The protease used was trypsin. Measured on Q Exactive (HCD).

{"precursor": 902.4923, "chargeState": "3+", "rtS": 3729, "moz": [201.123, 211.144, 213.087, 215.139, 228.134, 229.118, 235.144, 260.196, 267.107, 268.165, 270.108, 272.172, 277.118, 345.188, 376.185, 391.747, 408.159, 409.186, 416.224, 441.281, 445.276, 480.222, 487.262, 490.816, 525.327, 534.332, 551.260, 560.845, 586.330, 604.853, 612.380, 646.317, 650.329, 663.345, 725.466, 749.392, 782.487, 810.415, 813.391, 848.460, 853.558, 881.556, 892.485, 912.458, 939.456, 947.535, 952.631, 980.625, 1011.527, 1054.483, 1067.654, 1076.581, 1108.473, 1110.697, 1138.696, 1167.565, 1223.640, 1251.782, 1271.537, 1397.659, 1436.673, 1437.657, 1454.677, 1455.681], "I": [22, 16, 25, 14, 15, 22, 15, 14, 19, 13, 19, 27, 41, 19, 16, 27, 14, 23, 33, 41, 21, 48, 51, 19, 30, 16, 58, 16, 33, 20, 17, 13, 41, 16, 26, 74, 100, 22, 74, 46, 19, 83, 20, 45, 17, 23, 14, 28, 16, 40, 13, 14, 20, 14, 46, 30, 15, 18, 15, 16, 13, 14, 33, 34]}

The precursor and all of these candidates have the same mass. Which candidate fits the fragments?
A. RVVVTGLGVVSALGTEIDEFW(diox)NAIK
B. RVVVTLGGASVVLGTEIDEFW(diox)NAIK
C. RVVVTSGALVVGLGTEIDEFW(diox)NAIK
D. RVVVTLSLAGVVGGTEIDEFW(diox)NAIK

A fits best.

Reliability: 90%
Peaks accounted for: 260.196 -> y2; 445.276 -> y4; 663.345 -> y5; 810.415 -> y6; 939.456 -> y7; 1054.483 -> y8; 1167.565 -> y9; 1397.659 -> y11; 1454.677 -> y12; 612.380 -> b6; 725.466 -> b7; 782.487 -> b8; 391.747 -> b8²⁺; 881.556 -> b9; 441.281 -> b9²⁺; 980.625 -> b10; 490.816 -> b10²⁺; 1067.654 -> b11; 534.332 -> b11²⁺; 1138.696 -> b12; 1251.782 -> b13; 1223.640 -> b23²⁺; 646.317 -> y5-NH3; 1436.673 -> y12-H2O; 1437.657 -> y12-NH3; 525.327 -> b11-H2O²⁺; 560.845 -> b12-H2O²⁺; 853.558 -> a9; 952.631 -> a10; 1110.697 -> a12; 201.123 -> internal-VT; 228.134 -> internal-GLG; 229.118 -> internal-ID; 277.118 -> internal-EF; 1455.681 -> y12 M+1